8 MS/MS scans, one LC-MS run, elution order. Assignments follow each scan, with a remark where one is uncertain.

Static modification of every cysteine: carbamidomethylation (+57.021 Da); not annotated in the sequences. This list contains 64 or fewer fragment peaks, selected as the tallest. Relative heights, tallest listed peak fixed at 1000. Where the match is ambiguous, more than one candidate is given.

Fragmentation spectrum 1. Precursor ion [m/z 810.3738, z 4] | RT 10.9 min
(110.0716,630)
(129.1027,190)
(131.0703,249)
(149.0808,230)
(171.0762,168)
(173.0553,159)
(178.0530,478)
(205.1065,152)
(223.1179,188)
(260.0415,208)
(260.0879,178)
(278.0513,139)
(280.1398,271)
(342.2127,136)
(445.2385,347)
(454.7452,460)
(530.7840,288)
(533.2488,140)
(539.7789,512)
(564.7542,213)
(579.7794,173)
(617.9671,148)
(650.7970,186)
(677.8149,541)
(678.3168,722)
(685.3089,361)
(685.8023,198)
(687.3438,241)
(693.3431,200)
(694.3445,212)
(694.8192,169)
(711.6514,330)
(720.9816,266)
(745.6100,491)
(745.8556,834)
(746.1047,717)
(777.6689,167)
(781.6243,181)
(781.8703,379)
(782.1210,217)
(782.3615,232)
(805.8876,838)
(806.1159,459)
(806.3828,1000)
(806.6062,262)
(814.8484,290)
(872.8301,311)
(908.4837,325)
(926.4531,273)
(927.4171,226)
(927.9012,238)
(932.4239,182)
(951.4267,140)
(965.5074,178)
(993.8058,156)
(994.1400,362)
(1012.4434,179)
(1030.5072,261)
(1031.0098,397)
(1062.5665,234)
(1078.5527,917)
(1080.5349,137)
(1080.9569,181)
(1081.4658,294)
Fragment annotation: 110.0716 -> immonium H, 129.1027 -> y1-H2O, 173.0553 -> b2, 260.0879 -> b3, 445.2385 -> y5, 454.7452 -> y10++, 533.2488 -> int(PGAP[+15.9949]GH), 539.7789 -> y12++, 617.9671 -> y21+++, 693.3431 -> y15++, 720.9816 -> b24+++, 777.6689 -> b26+++, 806.1159 -> precursor-NH3++++, 814.8484 -> b18++, 908.4837 -> y10, 926.4531 -> y21++, 927.4171 -> b21++, 965.5074 -> y11, 993.8058 -> y33+++, 994.1400 -> y33+++ iso1, 1012.4434 -> b23++, 1078.5527 -> y12, 1080.9569 -> b24++, 1081.4658 -> b24++ iso1
Candidates: {"DGSP[+15.9949]GGKGDRGENGSP[+15.9949]GAPGAP[+15.9949]GHP[+15.9949]GPP[+15.9949]GPVGP[+15.9949]AGK": "very low, 30%"}
Neutral mass: 3237.466 Da

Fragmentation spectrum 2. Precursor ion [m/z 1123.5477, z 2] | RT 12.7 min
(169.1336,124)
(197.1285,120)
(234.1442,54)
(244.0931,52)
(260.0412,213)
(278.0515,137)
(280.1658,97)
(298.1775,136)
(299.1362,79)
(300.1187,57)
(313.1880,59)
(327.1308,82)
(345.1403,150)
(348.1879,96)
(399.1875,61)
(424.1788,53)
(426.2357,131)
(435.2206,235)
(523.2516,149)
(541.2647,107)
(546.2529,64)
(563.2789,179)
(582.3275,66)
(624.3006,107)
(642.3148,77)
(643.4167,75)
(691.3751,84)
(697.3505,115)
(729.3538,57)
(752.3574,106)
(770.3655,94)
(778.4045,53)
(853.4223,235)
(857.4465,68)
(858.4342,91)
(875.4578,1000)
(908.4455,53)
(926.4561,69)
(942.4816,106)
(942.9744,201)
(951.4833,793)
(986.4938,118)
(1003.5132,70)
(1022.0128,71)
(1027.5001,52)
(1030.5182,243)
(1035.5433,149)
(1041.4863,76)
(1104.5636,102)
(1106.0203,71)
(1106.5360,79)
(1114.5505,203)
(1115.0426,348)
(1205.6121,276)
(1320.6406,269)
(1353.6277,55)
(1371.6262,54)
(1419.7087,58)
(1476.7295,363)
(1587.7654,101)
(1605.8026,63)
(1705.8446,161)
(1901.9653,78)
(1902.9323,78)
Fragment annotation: none made
Candidates: unknown
Neutral mass: 2245.081 Da

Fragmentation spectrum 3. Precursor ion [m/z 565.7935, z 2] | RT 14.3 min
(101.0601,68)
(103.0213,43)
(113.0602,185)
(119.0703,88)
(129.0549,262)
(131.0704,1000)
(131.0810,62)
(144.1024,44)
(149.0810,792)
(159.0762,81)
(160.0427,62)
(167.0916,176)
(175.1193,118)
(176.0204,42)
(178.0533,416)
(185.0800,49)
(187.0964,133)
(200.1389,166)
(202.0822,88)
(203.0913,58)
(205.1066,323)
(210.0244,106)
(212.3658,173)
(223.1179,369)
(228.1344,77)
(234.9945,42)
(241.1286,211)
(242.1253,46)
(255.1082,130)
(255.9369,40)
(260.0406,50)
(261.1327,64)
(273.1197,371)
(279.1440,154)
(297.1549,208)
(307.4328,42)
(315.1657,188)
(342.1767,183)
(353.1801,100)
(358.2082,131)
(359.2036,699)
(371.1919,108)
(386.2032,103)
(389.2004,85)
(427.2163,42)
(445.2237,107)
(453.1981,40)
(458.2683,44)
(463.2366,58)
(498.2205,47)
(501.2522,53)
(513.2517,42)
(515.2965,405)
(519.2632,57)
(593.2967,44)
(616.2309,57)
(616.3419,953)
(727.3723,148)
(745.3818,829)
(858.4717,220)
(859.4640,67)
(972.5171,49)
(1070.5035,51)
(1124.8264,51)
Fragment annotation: 131.0810 -> a2, 159.0762 -> b2, 175.1193 -> y1, 255.1082 -> b3-H2O, 273.1197 -> b3, 297.1549 -> int(SNL-H2O), 315.1657 -> int(SNL), 342.1767 -> y3-NH3, 358.2082 -> a4, 359.2036 -> y3, 371.1919 -> int(SGIP[+15.9949]), 386.2032 -> b4, 498.2205 -> b5-NH3, 616.3419 -> y6, 727.3723 -> y7-H2O, 745.3818 -> y7, 858.4717 -> y8, 972.5171 -> y9
Candidates: {"ASNLESGIP[+15.9949]AR": "medium, 75%"}
Neutral mass: 1129.572 Da

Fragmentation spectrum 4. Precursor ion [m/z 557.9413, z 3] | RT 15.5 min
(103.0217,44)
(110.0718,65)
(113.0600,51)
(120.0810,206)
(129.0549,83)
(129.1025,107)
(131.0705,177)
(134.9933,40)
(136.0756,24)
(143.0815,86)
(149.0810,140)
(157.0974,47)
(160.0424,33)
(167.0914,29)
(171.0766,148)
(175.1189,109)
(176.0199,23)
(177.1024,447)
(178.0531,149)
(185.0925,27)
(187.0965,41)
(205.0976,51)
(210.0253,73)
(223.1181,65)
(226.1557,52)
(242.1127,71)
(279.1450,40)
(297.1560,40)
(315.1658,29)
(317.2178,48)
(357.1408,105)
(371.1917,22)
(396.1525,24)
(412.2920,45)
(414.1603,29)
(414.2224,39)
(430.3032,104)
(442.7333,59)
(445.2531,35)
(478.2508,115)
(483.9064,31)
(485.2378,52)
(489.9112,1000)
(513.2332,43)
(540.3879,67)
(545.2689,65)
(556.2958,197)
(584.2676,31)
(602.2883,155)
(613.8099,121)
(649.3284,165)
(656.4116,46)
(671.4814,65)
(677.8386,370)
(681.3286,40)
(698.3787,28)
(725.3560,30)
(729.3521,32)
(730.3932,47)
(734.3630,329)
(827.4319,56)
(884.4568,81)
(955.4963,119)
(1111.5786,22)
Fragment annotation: 120.0810 -> immonium F, 129.1025 -> int(GV-CO), 143.0815 -> int(P[+15.9949]G-CO), 157.0974 -> int(GV), 171.0766 -> int(P[+15.9949]G), 175.1189 -> y1, 177.1024 -> a2, 185.0925 -> int(P[+15.9949]A), 205.0976 -> b2, 226.1557 -> int(PK), 242.1127 -> int(P[+15.9949]GA), 357.1408 -> int(P[+15.9949]GAD), 414.1603 -> int(P[+15.9949]GADG), 414.2224 -> y8++, 442.7333 -> y9++, 478.2508 -> y10++, 489.9112 -> y16+++, 513.2332 -> int(P[+15.9949]GADGV), 545.2689 -> y5, 556.2958 -> y12++, 602.2883 -> y6, 613.8099 -> y13++, 649.3284 -> y14++, 677.8386 -> y15++, 725.3560 -> y16-H2O++, 734.3630 -> y16++, 827.4319 -> y8, 884.4568 -> y9, 955.4963 -> y10, 1111.5786 -> y12
Candidates: {"GFP[+15.9949]GADGVAGPKGP[+15.9949]AGER": "medium, 75%"}
Neutral mass: 1670.802 Da

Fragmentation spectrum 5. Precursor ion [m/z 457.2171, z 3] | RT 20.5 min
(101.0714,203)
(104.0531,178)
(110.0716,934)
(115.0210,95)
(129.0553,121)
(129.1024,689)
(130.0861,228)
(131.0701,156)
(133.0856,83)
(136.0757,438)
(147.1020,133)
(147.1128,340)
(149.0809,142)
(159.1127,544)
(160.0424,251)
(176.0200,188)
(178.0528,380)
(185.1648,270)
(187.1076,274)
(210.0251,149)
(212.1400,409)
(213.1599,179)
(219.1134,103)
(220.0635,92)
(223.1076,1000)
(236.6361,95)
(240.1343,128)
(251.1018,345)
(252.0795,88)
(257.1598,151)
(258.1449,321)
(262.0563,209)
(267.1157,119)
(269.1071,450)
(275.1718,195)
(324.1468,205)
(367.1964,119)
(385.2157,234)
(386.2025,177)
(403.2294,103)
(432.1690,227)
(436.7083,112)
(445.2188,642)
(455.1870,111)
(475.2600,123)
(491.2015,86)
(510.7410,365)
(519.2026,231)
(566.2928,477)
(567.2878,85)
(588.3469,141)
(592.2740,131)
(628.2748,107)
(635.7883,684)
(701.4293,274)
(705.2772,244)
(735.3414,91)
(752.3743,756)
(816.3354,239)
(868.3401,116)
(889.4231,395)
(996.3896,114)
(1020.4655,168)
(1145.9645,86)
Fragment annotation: 101.0714 -> immonium Q, 104.0531 -> immonium M, 110.0716 -> immonium H, 129.1024 -> y1-H2O, 130.0861 -> y1-NH3, 136.0757 -> immonium Y, 147.1128 -> y1, 159.1127 -> a2, 187.1076 -> b2, 223.1076 -> int(SY-CO), 251.1018 -> int(SY), 257.1598 -> y2-H2O, 258.1449 -> y2-NH3, 269.1071 -> int(MH), 275.1718 -> y2, 324.1468 -> int(HW), 386.2025 -> y3-NH3, 403.2294 -> y3, 432.1690 -> int(YMH), 436.7083 -> y6-NH3++, 445.2188 -> y6++, 455.1870 -> int(MHW), 510.7410 -> y7++, 519.2026 -> int(SYMH), 566.2928 -> y4, 592.2740 -> y8++, 635.7883 -> y9++, 735.3414 -> y5-NH3, 752.3743 -> y5, 889.4231 -> y6, 1020.4655 -> y7
Candidates: {"VSYMHWYQQK": "high, 99%"}
Monoisotopic mass: 1368.6285 Da
Error: +0.7 ppm
Neutral mass: 1368.629 Da

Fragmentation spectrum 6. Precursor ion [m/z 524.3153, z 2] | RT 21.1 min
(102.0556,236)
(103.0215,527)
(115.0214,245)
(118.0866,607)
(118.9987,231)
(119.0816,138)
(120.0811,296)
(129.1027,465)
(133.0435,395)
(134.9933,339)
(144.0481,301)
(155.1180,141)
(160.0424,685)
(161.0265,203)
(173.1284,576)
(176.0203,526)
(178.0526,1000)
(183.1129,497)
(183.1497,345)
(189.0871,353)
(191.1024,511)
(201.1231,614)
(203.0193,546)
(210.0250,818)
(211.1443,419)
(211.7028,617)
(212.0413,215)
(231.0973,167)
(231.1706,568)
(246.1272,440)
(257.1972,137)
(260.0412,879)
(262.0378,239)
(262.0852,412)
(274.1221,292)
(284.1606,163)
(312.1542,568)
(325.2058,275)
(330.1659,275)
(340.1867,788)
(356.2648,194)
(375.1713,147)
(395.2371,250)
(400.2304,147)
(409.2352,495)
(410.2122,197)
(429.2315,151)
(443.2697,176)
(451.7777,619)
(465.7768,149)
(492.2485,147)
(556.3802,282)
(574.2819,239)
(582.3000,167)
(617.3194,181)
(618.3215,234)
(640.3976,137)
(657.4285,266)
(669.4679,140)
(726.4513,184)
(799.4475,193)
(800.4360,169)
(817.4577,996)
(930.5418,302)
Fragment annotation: none made
Candidates: none found
Neutral mass: 1046.616 Da

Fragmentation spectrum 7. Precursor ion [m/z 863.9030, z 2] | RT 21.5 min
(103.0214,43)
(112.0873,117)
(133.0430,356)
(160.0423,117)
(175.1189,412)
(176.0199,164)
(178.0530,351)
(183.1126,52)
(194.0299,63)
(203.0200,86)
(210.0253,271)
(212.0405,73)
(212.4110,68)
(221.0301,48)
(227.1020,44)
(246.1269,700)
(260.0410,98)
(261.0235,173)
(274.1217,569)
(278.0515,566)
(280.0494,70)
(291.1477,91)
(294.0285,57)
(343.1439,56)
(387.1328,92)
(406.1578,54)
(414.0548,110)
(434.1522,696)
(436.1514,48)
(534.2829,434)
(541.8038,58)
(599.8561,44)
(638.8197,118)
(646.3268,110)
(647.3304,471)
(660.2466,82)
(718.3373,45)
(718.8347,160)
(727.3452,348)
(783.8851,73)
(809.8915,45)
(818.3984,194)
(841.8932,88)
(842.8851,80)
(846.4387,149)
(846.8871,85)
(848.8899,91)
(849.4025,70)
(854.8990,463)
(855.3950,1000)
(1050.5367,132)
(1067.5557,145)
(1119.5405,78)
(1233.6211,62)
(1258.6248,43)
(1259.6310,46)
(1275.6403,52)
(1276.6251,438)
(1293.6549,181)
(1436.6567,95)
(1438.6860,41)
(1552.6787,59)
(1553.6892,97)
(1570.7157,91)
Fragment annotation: 112.0873 -> immonium R-NH3, 133.0430 -> a1, 175.1189 -> y1, 227.1020 -> int(PE), 246.1269 -> a2, 274.1217 -> b2, 387.1328 -> int(CPE), 406.1578 -> a3, 434.1522 -> b3, 534.2829 -> y10++, 638.8197 -> y12-NH3++, 646.3268 -> y6-NH3, 647.3304 -> y12++, 660.2466 -> b5, 718.3373 -> y13-H2O++, 718.8347 -> y13-NH3++, 727.3452 -> y13++, 783.8851 -> y14++, 846.4387 -> y8-NH3, 854.8990 -> precursor-H2O++, 855.3950 -> precursor-NH3++, 1050.5367 -> y10-NH3, 1067.5557 -> y10, 1275.6403 -> y12-H2O, 1276.6251 -> y12-NH3, 1293.6549 -> y12, 1436.6567 -> y13-NH3, 1552.6787 -> b14, 1553.6892 -> b14 iso1
Candidates: {"CLCPEGFSLSSSGR[+14.0157]R": "very low, 35%"}
Neutral mass: 1725.791 Da

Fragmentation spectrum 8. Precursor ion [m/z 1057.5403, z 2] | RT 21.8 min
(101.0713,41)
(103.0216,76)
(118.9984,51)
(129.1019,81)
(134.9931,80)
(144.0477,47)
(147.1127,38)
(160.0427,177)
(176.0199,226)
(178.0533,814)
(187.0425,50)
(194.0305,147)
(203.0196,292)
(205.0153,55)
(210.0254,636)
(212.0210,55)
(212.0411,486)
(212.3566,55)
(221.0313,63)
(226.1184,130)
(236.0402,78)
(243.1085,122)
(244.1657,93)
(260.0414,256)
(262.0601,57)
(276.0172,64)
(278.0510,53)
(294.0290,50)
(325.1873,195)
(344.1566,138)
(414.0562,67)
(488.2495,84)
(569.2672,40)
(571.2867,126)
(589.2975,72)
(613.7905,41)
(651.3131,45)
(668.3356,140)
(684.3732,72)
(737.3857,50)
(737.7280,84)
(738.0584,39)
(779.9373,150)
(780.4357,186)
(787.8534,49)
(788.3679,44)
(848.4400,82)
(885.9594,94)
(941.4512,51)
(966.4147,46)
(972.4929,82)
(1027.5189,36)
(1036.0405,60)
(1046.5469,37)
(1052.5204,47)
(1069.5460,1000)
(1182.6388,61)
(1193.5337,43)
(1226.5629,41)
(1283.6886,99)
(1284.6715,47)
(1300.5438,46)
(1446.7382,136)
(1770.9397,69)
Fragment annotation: 101.0713 -> immonium Q, 129.1019 -> y1-H2O, 147.1127 -> y1, 243.1085 -> b2, 325.1873 -> int(PQV), 344.1566 -> b3, 488.2495 -> int(PQVY), 569.2672 -> b5, 589.2975 -> int(PQVYT), 651.3131 -> b6-NH3, 668.3356 -> b6, 885.9594 -> y15++, 972.4929 -> y8, 1027.5189 -> b9-H2O, 1052.5204 -> y9-NH3, 1069.5460 -> y9, 1182.6388 -> y10, 1283.6886 -> y11, 1446.7382 -> y12
Candidates: {"[+43.0058]-AQTPQVYTIPPPREQMSK": "medium, 80%"}
Neutral mass: 2113.066 Da

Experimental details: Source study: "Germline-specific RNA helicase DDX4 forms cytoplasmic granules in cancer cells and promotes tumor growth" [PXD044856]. Derived from Homo sapiens. The sample: treatment: control IgG immunoprecipitation; extract: immunoprecipitate. Peptides were generated by digestion with trypsin. MS2 spectra: HCD, acquired on LTQ Orbitrap Elite.